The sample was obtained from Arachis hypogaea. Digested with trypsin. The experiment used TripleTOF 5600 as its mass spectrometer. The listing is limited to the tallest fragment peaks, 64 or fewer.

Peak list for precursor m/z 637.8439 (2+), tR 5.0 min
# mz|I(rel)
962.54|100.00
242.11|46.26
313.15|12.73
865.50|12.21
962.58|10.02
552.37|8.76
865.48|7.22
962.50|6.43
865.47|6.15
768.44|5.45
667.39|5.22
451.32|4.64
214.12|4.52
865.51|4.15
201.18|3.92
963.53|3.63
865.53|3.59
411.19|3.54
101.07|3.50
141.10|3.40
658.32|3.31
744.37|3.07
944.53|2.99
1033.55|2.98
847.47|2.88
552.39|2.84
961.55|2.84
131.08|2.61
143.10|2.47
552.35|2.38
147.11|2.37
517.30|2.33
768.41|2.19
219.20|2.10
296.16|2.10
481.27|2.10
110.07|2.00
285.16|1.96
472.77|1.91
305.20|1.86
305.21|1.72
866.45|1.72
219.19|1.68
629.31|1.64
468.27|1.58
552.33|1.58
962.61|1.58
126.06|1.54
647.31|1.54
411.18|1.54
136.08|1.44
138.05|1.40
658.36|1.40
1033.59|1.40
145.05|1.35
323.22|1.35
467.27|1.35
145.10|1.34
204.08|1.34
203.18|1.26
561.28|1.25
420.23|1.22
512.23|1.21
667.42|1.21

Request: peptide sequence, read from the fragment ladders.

The precursor has m/z 637.8439 and charge 2+, which gives a neutral mass of 1273.673 Da.

Start at 19.018 (water plus a proton) and follow the y series from the C-terminus:
y1 451.32: +432.30 = K(+304.21)
y2 552.37: +101.05 = T
y3 667.39: +115.02 = D
y4 768.44: +101.05 = T
y5 865.50: +97.06 = P
y6 962.54: +97.04 = P
y7 1033.59: +71.05 = A
Mass difference, last y ion to MH+: 241.09 = a stretch of undetermined residues

Stepping through the b ions from the N-terminus, beginning from a proton (1.007):
b? 242.11: +241.10 = a stretch of undetermined residues
b? 313.15: +71.04 = A

From these steps alone: [gap 241.10]APPTDTK(+304.21).

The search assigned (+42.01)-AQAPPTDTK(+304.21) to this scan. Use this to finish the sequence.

(+42.01)-AQ accounts for the 241.10 gap (calc. 241.106).
Total: 1273.682 Da calculated, 1273.673 Da from the precursor.

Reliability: high
Matched peaks:
  962.54 y6
  242.11 b2
  313.15 b3
  865.50 y5
  552.37 y2
  768.44 y4
  667.39 y3
  451.32 y1
  214.12 a2
  101.07 immonium Q
  944.53 y6-18
  847.47 y5-18
  517.30 y7^2+
  296.16 internal PPT
  285.16 a3
  472.77 y6-18^2+
  305.21 tag ion
  1033.59 y7
  512.23 internal PPTDT